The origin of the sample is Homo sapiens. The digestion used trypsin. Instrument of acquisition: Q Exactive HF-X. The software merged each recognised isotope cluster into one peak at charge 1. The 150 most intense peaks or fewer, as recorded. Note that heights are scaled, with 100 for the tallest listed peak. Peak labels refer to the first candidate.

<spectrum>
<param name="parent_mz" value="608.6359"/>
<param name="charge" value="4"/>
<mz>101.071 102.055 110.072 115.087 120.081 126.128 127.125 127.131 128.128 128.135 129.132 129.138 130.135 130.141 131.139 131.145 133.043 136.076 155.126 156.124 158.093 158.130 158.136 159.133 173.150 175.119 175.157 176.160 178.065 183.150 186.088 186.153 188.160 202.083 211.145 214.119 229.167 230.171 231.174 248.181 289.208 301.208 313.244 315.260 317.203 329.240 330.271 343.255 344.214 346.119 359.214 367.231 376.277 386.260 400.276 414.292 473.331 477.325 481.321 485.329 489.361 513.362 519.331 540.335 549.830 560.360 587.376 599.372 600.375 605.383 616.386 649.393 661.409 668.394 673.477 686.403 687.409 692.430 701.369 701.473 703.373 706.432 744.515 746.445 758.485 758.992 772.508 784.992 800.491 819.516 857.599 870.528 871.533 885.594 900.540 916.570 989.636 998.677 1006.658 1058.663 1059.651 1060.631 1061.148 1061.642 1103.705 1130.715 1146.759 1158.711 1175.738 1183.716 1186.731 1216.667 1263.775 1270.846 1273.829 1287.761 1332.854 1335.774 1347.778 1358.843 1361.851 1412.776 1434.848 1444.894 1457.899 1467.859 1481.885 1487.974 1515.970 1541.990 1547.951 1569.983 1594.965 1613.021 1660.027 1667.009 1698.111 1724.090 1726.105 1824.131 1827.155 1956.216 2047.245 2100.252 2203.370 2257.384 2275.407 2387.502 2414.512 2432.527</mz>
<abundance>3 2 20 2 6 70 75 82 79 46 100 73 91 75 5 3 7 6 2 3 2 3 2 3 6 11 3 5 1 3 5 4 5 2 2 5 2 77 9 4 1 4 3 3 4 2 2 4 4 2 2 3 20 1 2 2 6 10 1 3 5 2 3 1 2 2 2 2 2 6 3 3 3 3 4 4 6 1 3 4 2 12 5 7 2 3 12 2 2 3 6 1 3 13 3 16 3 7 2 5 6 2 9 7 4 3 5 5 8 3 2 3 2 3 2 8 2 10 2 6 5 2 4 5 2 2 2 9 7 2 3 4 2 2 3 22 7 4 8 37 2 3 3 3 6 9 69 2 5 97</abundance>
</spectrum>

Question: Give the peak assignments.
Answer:
- y1+ +K(+229.16), 376.277
- y2+ +T, 477.325
- y3+ +Q, 605.383
- y4+ +T, 706.432
- y5+ +I, 819.516
- y6+ +P, 916.570
- y7+ +K(+229.16), 1273.829
- y10+ +LLC(+57.02), 1660.027
- b1+ +(+229.16)-N, 344.214
- b2+ +K(+229.16), 701.473
- b3+ +A, 772.508
- b4+ +L, 885.594
- b5+ +L, 998.677
- b6+ +C(+57.02), 1158.711
- b7+ +K(+229.16), 1515.970
- b7++, 758.485
- b8+ +P, 1613.021
- b9+ +I, 1726.105
- b10+ +T, 1827.155
- y3-H2O+, 587.376
- a2+, 673.477
- a3+, 744.515
- a4+, 857.599
- a6+, 1130.715
- a7+, 1487.974
- a9+, 1698.111
- imm(Q), 101.071
- imm(C(cam)), 133.043
- whole tag, 230.171
- tag reporter, 126.128
- tag reporter, 127.125
- tag reporter, 127.131
- tag reporter, 128.128
- tag reporter, 128.135
- tag reporter, 129.132
- tag reporter, 129.138
- tag reporter, 130.135
- tag reporter, 130.141
- tag reporter, 131.139
- tag reporter, 131.145
- whole tag 13C, 231.174
- b7++ 13C, 758.992

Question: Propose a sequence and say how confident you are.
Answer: (+229.16)-NK(+229.16)ALLC(+57.02)K(+229.16)PITQTK(+229.16)
Estimated confidence: 99%

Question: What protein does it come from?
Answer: Zinc finger MYM-type protein 4 (ZMYM4, Q5VZL5), residues 943 to 955.

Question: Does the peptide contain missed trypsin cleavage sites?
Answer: Missed sites: 1, after K2.

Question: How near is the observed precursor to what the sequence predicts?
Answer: We calculate m/z 608.6365, so the error is -0.9 ppm.

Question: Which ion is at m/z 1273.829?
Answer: What appears at m/z 1273.829 is y7+, namely the last 7 residues (KPITQTK), charge 1+.